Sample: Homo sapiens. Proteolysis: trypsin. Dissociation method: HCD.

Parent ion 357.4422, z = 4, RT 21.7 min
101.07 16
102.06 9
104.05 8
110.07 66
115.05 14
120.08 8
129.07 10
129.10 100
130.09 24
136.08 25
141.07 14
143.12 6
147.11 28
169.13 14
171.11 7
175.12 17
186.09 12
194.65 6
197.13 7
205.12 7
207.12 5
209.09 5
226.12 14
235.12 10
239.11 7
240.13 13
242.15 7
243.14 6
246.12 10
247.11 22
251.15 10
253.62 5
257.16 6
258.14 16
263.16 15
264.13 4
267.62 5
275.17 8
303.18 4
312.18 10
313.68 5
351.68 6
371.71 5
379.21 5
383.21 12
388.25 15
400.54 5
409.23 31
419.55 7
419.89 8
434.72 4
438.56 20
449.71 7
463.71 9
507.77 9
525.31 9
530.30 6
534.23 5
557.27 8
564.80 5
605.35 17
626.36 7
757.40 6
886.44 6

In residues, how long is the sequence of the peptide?
13 residues in total.

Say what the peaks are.
101.07 → imm. Q
102.06 → imm. E
104.05 → imm. M
110.07 → imm. H
129.10 → y1-H2O
130.09 → y1-NH3
143.12 → a2
147.11 → y1
171.11 → b2
186.09 → int(GGA)
257.16 → y2-H2O
258.14 → y2-NH3
263.16 → y4++
275.17 → y2
313.68 → y5++
379.21 → y6++
388.25 → y3
400.54 → y10+++
419.55 → y11+++
419.89 → y11+++ 13C
434.72 → y7-H2O++
438.56 → y12+++
507.77 → y8++
525.31 → y4
564.80 → y9++
626.36 → y5
757.40 → y6
886.44 → y7

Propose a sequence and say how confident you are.
LGGANKEMTHLQK, high, 99%